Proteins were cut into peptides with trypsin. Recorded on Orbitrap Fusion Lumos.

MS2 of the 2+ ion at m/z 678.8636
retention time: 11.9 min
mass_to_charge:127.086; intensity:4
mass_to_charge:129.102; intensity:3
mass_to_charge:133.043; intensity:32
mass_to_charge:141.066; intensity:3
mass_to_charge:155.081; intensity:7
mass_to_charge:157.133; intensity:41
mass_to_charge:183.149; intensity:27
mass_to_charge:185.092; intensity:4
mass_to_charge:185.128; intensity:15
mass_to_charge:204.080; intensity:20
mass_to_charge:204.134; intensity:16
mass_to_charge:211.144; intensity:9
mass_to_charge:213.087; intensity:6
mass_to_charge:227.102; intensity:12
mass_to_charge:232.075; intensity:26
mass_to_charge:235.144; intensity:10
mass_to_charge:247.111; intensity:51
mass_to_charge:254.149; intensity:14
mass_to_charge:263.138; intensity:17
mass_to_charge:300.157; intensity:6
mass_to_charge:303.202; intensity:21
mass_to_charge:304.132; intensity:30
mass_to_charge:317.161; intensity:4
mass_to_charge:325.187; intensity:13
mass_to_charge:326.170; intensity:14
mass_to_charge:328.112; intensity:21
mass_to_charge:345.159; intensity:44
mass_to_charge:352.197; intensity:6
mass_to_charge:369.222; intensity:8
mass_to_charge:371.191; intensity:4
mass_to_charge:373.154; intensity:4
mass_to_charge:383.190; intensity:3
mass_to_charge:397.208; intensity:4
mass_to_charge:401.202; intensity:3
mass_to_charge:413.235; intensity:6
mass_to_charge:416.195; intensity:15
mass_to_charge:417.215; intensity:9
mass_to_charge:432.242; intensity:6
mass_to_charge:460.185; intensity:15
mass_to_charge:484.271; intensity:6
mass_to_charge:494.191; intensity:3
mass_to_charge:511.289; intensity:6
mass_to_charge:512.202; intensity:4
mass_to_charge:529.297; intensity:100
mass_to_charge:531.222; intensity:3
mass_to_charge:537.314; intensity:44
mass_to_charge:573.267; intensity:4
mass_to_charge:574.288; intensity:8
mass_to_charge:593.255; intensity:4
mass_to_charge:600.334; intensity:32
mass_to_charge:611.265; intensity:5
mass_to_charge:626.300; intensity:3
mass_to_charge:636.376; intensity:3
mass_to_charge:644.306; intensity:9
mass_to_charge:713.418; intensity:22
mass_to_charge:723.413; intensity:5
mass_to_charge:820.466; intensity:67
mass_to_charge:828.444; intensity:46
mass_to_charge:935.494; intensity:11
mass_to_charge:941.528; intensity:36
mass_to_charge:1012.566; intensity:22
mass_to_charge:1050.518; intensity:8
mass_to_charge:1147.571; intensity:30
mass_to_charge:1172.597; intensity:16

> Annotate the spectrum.
204.134 is y2 +GK, 303.202 is y3 +V, 432.242 is y4 +E, 529.297 is y5 +P, 600.334 is y6 +A, 713.418 is y7 +L, 941.528 is y9 +LD, 1012.566 is y10 +A, 1172.597 is y11 +C(+57.02), 185.128 is b2 +AI, 345.159 is b3 +C(+57.02), 416.195 is b4 +A, 644.306 is b6 +LD, 129.102 is y1-H2O, 511.289 is y5-H2O, 626.300 is b6-H2O, 157.133 is a2, 317.161 is a3, 204.080 is C(+57.02)A-CO internal, 227.102 is PE internal, 232.075 is C(+57.02)A internal, 300.157 is ALD internal, 326.170 is PEV internal, 383.190 is PEVG internal, 397.208 is DLAP internal, 460.185 is C(+57.02)ALD internal, 133.043 is C(cam) immonium

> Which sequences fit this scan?
AIC(+57.02)ALDLAPEVGK
Confidence: 0.99
Runners-up: none

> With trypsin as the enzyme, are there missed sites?
No site was missed.

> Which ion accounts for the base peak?
Peak at m/z 529.297, assigned y5: the last 5 residues (PEVGK), charge 1+.

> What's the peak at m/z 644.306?
It is b6 at m/z 644.306: the first 6 residues (AICALD), charge 1+.